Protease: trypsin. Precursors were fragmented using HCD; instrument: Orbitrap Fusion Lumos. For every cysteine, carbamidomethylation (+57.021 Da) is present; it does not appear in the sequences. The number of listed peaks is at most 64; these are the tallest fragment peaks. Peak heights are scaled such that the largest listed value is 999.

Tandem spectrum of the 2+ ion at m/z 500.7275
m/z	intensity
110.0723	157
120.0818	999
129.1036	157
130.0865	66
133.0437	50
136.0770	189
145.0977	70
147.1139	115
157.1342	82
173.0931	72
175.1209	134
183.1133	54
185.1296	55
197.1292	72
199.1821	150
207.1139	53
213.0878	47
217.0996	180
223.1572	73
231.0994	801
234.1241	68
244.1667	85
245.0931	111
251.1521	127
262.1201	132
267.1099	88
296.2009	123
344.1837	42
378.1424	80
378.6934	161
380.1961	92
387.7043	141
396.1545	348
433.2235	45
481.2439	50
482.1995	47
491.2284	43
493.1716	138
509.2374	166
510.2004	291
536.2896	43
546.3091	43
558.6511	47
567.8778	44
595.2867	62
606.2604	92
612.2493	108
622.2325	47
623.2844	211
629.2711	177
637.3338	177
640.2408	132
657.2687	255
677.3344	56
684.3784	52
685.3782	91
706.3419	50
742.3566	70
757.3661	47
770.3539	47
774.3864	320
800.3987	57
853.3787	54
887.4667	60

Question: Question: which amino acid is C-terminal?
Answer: D, aspartate.

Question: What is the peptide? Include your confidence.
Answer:
* FNEEHIPD, 0.99

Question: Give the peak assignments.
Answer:
mz,ion
110.0723,imm(H)
120.0818,imm(F)
213.0878,y2-H2O
231.0994,y2
234.1241,a2
245.0931,b2-NH3
262.1201,b2
344.1837,y3
378.1424,internal EEH-H2O
380.1961,internal EHI
396.1545,internal EEH
481.2439,y4
509.2374,internal EEHI
510.2004,internal NEEH
629.2711,a5
640.2408,b5-NH3
657.2687,b5
742.3566,a6
770.3539,b6
853.3787,y7

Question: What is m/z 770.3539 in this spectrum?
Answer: The ion at m/z 770.3539 is b6, corresponding to the first 6 residues (FNEEHI), charge 1+.

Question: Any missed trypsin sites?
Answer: No missed sites.